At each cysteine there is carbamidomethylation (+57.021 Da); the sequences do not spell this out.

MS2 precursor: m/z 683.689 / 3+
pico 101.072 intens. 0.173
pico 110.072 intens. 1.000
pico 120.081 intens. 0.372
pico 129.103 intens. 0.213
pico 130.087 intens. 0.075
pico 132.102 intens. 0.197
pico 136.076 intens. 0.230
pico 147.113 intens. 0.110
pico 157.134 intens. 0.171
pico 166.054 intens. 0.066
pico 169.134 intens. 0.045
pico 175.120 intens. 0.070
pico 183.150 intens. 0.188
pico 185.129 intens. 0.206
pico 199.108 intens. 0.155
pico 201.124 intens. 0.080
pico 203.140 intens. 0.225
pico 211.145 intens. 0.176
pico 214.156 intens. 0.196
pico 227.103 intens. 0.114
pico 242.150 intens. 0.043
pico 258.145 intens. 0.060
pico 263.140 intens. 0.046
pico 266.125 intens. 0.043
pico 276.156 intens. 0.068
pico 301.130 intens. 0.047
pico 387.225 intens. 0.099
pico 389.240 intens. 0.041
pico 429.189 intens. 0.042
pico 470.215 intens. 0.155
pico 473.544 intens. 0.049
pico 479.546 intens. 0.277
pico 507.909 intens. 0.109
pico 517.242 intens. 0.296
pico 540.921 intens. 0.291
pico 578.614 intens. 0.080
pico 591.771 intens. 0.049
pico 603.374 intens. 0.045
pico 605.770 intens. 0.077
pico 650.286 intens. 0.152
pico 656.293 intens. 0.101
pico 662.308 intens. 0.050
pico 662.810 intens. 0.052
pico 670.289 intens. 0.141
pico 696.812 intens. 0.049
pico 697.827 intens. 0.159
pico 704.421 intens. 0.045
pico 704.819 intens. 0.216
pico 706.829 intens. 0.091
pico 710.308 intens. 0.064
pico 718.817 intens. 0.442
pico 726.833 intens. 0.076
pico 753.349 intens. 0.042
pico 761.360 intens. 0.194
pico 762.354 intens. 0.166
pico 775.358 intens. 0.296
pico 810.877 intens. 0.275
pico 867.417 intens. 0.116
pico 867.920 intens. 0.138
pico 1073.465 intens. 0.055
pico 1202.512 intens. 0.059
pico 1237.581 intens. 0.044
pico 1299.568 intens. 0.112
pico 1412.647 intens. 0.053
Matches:
  LPESERLPCSENHLALAL (confidence 0.85)
Modified residues: only the fixed ones | Molecular formula: C88H145N25O29S | Calculated monoisotopic mass: 2048.0361 Da | Matched intensity: 31% | Bond coverage: 6 of 17 | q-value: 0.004 | Source protein: Albumin (ALB, P35747) | Location: 463-480 | Organism: Equus caballus | Residues whose order the peaks leave open: L1-P2, E3-N12, L14-A15
What each peak is: 110.07: immonium H; 775.36: b13²⁺; 203.14: y2; 185.13: y2-H2O; 132.10: y1; 183.15: a2; 211.15: b2; 697.83: b12-H2O²⁺; 867.92: b15²⁺ M+1; 867.42: b15²⁺; 706.83: b12²⁺; 1412.65: b12

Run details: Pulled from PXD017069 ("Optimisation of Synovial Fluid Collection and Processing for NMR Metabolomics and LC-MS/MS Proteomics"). In terms of species, the sample is from Equus caballus. Digestion of the proteins employed trypsin. The mass spectrometer was Q Exactive.